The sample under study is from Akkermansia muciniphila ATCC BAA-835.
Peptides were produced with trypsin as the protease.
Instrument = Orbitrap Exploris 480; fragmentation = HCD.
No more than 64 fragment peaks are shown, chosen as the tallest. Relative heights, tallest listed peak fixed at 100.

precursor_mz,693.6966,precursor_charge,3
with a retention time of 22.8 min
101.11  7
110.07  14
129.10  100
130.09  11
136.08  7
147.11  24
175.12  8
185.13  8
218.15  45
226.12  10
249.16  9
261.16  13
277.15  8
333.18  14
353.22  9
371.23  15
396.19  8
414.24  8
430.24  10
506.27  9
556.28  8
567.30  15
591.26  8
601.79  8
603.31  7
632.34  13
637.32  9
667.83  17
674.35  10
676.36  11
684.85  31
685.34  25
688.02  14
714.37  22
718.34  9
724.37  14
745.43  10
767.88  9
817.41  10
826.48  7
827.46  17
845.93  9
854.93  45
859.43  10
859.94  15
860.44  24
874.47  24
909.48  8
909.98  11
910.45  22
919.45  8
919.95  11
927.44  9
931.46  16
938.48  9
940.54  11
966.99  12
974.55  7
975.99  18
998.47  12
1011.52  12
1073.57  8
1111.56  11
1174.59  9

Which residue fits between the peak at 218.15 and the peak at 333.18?
The gap comes to 115.03. The residue that fits is aspartate (D), residue mass 115.03.

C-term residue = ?
Lysine, i.e. K.

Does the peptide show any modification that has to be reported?
No, none to report.

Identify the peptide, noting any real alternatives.
KLEPQTHAYHEIWLDAK
Probability: 99%
Other contenders: none close

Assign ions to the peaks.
{"147.11": "y1", "218.15": "y2", "333.18": "y3", "632.34": "y5", "745.43": "y6", "874.47": "y7", "1011.52": "y8", "506.27": "y8(2+)", "1174.59": "y9", "854.93": "y14(2+)", "919.45": "y15(2+)", "975.99": "y16(2+)", "371.23": "b3", "603.31": "b10(2+)", "667.83": "b11(2+)", "724.37": "b12(2+)", "817.41": "b13(2+)", "931.46": "b15(2+)", "966.99": "b16(2+)", "129.10": "y1-H2O", "130.09": "y1-NH3", "845.93": "y14-H2O(2+)", "910.45": "y15-H2O(2+)", "353.22": "b3-H2O", "101.11": "a1", "688.02": "parent-NH3(3+)", "226.12": "internal-PQ", "110.07": "imm H", "136.08": "imm Y", "919.95": "y15(2+) iso1"}

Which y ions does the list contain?
y1, y2, y3, y5, y6, y7, y8, y9, y14, y15 and y16.

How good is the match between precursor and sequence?
We calculate m/z 693.6935, so the error is +4.5 ppm.

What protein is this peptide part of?
Sulfite reductase (NADPH) (Amuc_1294, B2URN3), residues 170 to 186.

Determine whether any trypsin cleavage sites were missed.
Yes; the enzyme missed 1, after K1.